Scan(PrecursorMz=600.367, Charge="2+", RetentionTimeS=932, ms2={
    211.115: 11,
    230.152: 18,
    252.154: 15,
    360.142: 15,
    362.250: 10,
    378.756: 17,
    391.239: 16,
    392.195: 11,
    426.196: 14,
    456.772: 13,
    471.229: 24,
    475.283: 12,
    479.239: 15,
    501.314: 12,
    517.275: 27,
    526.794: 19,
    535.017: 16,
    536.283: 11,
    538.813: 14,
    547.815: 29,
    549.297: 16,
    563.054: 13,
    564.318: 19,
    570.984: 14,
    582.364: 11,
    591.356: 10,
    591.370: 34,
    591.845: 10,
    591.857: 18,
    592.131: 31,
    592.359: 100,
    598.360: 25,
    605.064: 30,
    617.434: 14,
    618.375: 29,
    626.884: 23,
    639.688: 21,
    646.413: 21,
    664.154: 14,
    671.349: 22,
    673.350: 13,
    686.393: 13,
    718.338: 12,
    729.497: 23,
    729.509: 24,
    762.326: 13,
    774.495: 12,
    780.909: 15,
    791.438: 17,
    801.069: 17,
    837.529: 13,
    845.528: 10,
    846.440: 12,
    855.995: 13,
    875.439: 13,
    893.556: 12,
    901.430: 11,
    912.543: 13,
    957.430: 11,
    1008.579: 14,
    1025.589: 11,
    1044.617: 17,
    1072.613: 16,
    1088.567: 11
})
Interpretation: ARQDLSKILR (good)
Modified residues: none; Chemical formula: C51H94N18O15; Calculated monoisotopic mass: 1198.7146 Da; Intensity explained: 12%; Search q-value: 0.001; From protein: Protein FAM98A (Fam98a, Q3TJZ6); Position in protein: 271-280; Taxon: Mus musculus
Interpreted peaks: 729.497 -> y6 | 471.229 -> b4 | 671.349 -> b6 +LS | 912.543 -> b8 +KI | 456.772 -> b8²⁺ | 211.115 -> b2-NH3 | 1008.579 -> b9-NH3 | 591.356 -> precursor-H2O²⁺ | 591.845 -> precursor-NH3²⁺

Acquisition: The biological material was derived from Mus musculus. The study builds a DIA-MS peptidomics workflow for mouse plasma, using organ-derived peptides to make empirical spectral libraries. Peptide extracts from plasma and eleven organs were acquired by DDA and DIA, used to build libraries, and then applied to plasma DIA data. Experimental condition: material: liver; extract: endogenous peptide extract. The peptides were analyzed without enzymatic digestion. Tandem mass spectra were obtained on timsTOF HT.